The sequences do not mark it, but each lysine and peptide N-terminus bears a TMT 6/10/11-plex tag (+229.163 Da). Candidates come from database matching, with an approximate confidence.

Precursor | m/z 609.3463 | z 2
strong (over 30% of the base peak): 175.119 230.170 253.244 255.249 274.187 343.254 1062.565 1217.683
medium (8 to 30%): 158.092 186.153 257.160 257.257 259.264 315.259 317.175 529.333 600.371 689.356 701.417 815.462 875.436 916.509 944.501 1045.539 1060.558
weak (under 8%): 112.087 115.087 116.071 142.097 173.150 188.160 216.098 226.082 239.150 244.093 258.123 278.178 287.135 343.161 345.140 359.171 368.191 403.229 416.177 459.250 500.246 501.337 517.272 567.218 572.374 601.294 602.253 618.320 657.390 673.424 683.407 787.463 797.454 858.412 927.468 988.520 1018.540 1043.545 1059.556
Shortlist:
#1 LWATNEVR (0.99)
Modifications: only the fixed ones | Elemental formula: C52[13C]4H89N14[15N]O15 | Calculated monoisotopic mass: 1216.6767 Da | Precursor error: +1.1 ppm | Share of listed intensity explained: 56% | Cleavages seen: 7 of 7 | Measured neutral mass: 1216.678 Da | Residues the ladder does not order: none
Ion assignments: 112.087 (imm R-NH3), 158.092 (y_1-NH3), 175.119 (y_1), 230.170 (cleaved tag), 257.160 (y_2-NH3), 274.187 (y_2), 287.135 (internal ATN), 315.259 (a_1), 343.161 (internal NEV), 343.254 (b_1), 345.140 (internal TNE), 359.171 (internal WAT), 403.229 (y_3), 416.177 (internal ATNE), 500.246 (y_4-NH3), 501.337 (a_2), 517.272 (y_4), 529.333 (b_2), 572.374 (a_3), 600.371 (b_3), 601.294 (y_5-NH3), 618.320 (y_5), 673.424 (a_4), 683.407 (b_4-H2O), 689.356 (y_6), 701.417 (b_4), 787.463 (a_5), 797.454 (b_5-H2O), 815.462 (b_5), 858.412 (y_7-NH3), 875.436 (y_7), 916.509 (a_6), 927.468 (b_6-NH3), 944.501 (b_6), 1217.683 (prec)

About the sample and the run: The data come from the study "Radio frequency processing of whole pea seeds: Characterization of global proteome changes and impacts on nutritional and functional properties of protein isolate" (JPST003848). Sample origin: Lathyrus oleraceus subsp. oleraceus. Protein isolate from pea seeds, TMT labelling, fractionation into 8 fractions per plex, LC-MS/MS on Q Exactive. The sample: material: seed protein isolate. Proteolysis: trypsin. Which instrument? Q Exactive.